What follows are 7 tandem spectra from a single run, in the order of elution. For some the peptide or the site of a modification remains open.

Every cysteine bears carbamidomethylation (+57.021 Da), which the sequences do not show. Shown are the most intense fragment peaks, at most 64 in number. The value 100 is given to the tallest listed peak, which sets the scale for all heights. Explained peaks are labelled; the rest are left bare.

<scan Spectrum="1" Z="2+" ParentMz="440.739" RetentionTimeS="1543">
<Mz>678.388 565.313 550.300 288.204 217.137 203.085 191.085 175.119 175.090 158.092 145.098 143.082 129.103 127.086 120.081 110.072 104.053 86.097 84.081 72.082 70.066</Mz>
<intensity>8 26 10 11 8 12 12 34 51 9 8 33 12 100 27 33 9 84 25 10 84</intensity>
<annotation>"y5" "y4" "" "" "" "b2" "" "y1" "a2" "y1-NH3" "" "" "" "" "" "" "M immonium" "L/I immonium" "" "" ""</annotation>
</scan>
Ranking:
* MALLNYR 0.55
* something else 0.45

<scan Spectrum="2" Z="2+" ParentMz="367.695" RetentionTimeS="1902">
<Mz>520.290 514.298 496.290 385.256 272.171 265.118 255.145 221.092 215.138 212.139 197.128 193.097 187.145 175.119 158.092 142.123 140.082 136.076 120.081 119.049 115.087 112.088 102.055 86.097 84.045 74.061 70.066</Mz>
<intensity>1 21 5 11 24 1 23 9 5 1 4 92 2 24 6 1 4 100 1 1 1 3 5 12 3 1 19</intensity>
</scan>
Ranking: no reliable match

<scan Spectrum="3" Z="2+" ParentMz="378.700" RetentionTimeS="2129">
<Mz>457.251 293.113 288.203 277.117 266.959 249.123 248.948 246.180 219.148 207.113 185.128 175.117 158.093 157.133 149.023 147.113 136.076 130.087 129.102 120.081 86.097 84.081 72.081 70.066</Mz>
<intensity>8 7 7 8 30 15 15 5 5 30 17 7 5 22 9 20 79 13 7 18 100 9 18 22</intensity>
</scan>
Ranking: none found

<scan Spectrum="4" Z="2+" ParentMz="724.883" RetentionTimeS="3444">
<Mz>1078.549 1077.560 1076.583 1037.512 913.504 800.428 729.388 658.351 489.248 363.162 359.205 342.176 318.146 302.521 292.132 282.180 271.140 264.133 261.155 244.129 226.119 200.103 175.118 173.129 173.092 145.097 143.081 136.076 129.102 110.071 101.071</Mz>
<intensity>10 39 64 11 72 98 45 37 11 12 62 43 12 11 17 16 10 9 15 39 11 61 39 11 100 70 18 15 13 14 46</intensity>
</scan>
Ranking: unidentified
Seems to contain ions of: TAAQYIAAGIEPSR/2 at m/z 724.38, with b2 173.092, y1 175.118, b3 244.129, y3 359.205, y6 658.351, y7 729.388, y8 800.428, y9 913.504

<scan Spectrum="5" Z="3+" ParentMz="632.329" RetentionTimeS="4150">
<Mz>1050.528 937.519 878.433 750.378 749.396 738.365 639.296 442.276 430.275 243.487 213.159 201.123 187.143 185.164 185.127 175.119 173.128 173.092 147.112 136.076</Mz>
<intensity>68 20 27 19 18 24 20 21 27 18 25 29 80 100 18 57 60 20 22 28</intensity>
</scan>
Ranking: no reliable match

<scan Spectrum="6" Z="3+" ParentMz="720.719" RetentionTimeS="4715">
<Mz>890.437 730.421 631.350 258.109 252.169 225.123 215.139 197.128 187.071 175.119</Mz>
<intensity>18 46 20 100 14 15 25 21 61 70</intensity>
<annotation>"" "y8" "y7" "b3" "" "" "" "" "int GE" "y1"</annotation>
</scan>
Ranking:
* AGELGLGGLYVREDVGGTGLAR 0.60
* something else 0.40

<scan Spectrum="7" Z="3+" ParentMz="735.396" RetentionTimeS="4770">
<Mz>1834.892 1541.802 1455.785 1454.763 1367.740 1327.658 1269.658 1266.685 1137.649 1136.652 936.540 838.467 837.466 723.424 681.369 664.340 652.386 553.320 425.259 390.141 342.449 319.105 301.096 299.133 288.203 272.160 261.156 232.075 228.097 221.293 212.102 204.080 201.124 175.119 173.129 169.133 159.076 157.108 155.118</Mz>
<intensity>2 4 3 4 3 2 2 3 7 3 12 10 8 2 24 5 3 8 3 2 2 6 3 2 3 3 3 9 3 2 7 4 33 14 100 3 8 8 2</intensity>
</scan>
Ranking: not identified

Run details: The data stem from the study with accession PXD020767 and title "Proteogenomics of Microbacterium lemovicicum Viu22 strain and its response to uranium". The sample was prepared from Microbacterium sp. LEw-1055. The sample: strain: Viu22. Protein digestion was performed with trypsin. Note that the instrument was Q Exactive HF.